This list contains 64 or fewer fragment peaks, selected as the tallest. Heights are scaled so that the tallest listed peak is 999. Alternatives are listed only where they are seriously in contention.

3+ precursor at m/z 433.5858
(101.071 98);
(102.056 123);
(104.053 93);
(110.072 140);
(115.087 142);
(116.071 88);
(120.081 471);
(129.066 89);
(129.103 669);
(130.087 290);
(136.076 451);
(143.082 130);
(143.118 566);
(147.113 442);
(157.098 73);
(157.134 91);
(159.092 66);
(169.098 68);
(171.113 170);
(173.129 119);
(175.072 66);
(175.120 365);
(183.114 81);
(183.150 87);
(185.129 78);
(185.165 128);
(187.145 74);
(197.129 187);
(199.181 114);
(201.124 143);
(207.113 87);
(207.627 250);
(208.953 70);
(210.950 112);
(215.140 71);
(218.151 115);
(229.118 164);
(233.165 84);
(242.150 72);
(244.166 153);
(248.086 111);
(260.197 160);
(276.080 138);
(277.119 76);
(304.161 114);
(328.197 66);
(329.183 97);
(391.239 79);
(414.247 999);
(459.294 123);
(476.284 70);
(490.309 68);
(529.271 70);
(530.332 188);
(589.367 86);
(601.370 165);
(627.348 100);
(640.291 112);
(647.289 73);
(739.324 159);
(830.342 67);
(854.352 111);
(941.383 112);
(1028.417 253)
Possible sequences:
* VDKAAAAAAALQAK (90%)
Formula: C56H99N17O18; Monoisotopic mass: 1297.7354 Da; Precursor mass error: +0.1 ppm; Matched intensity: 24%; Protein: Large ribosomal subunit protein uL4 (RPL4, P36578); Position in protein: 351-364; Taxon: Homo sapiens
Peak identities:
(101.071 98) [imm(Q)];
(102.056 123) [unknown];
(104.053 93) [unknown];
(110.072 140) [unknown];
(115.087 142) [unknown];
(116.071 88) [unknown];
(120.081 471) [unknown];
(129.066 89) [unknown];
(129.103 669) [y1-18];
(130.087 290) [y1-17];
(136.076 451) [unknown];
(143.082 130) [unknown];
(143.118 566) [unknown];
(147.113 442) [y1];
(157.098 73) [unknown];
(157.134 91) [unknown];
(159.092 66) [unknown];
(169.098 68) [unknown];
(171.113 170) [unknown];
(173.129 119) [unknown];
(175.072 66) [unknown];
(175.120 365) [unknown];
(183.114 81) [unknown];
(183.150 87) [unknown];
(185.129 78) [unknown];
(185.165 128) [unknown];
(187.145 74) [unknown];
(197.129 187) [unknown];
(199.181 114) [unknown];
(201.124 143) [y2-17];
(207.113 87) [unknown];
(207.627 250) [unknown];
(208.953 70) [unknown];
(210.950 112) [unknown];
(215.140 71) [unknown];
(218.151 115) [y2];
(229.118 164) [unknown];
(233.165 84) [unknown];
(242.150 72) [unknown];
(244.166 153) [unknown];
(248.086 111) [unknown];
(260.197 160) [unknown];
(276.080 138) [unknown];
(277.119 76) [unknown];
(304.161 114) [unknown];
(328.197 66) [y7-17^2+];
(329.183 97) [y3-17];
(391.239 79) [unknown];
(414.247 999) [unknown];
(459.294 123) [y4];
(476.284 70) [unknown];
(490.309 68) [unknown];
(529.271 70) [unknown];
(530.332 188) [y5];
(589.367 86) [unknown];
(601.370 165) [y6];
(627.348 100) [b7];
(640.291 112) [unknown];
(647.289 73) [unknown];
(739.324 159) [unknown];
(830.342 67) [unknown];
(854.352 111) [unknown];
(941.383 112) [unknown];
(1028.417 253) [unknown]

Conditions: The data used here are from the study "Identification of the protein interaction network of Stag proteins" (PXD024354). Sample origin: Homo sapiens. Sample conditions: strain: HCT116 RAD21-mAID-mClover OsTIR1; material: chromatin-bound protein immunoprecipitate. Digest: trypsin. These spectra were measured on Q Exactive. Charge deconvolution was applied to those fragments whose charge was readable.